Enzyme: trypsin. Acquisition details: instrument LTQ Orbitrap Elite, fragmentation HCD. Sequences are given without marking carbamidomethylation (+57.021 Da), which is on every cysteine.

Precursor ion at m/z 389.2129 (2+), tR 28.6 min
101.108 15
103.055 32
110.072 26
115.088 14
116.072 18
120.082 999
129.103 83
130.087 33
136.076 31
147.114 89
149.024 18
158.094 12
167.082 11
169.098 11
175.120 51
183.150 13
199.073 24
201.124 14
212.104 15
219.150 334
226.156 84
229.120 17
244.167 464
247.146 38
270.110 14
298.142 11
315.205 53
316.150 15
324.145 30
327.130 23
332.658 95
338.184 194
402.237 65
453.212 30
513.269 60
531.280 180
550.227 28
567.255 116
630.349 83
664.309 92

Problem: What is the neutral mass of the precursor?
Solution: From (m/z − 1.00728) × 2 we get 776.411 Da.

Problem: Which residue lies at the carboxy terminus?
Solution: Lysine, i.e. K.

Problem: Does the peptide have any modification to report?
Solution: The answer is no.

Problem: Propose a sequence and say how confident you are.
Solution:
1. FVESAPK - 99%

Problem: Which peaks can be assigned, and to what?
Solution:
imm K: 101.108
imm F: 120.082
y1-H2O+: 129.103
y1-NH3+: 130.087
y1+: 147.114
int(AP): 169.098
int(VE-CO): 201.124
a2+: 219.150
y2-H2O+: 226.156
int(VE): 229.120
y2+: 244.167
b2+: 247.146
int(VES-H2O): 298.142
y3+: 315.205
int(VES): 316.150
y4+: 402.237
y5-H2O+: 513.269
y5+: 531.280
y6+: 630.349

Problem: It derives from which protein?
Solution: Mitochondrial nucleoid protein (CAALFM_C207190CA, Q59Z25), residues 140 to 146.

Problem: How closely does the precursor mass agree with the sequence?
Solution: Calculation gives m/z 389.2107, hence an error of +5.6 ppm.

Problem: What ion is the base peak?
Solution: Ion: imm F. m/z: 120.082. Corresponds to the immonium ion of phenylalanine.

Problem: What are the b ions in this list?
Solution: b2.